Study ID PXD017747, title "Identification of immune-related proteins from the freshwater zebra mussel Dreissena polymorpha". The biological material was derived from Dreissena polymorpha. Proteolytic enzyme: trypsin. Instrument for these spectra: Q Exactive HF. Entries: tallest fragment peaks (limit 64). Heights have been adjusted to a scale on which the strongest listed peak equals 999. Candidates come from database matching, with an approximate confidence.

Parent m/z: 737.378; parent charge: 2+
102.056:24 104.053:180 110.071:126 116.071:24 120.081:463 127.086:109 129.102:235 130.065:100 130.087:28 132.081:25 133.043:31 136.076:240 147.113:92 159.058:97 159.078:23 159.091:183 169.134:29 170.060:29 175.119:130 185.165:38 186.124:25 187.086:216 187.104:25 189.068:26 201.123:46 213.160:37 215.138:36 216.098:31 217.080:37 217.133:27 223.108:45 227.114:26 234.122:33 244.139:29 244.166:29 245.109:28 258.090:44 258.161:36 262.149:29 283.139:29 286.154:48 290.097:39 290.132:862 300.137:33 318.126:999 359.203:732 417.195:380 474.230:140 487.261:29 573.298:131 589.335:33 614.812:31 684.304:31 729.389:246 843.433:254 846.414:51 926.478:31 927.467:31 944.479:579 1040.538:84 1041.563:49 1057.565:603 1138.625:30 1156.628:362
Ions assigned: 116.071 is y1 | 359.203 is y3 | 474.230 is y4 | 573.298 is y5 | 729.389 is y7 | 843.433 is y8 | 944.479 is y9 | 1057.565 is y10 | 1156.628 is y11 | 318.126 is b2 | 417.195 is b3 | 1040.538 is y10-NH3 | 1138.625 is y11-H2O | 290.132 is a2 | 185.165 is int. VL-CO | 213.160 is int. VL | 215.138 is int. LT | 216.098 is int. TN | 244.139 is int. SR | 258.161 is int. WV-CO | 286.154 is int. WV | 104.053 is imm. M | 159.091 is imm. W
Suggested sequence: MWVLTNGVVDSRP
P(correct): 99%
Mods: none; Calculated mass: 1472.7446 Da; Share of listed intensity explained: 68%; Backbone bonds with an ion: 9 of 12; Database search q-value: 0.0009; Specificity: one end was not made by the enzyme; Order not shown by the fragments: M1-W2, G7-V8, S11-R12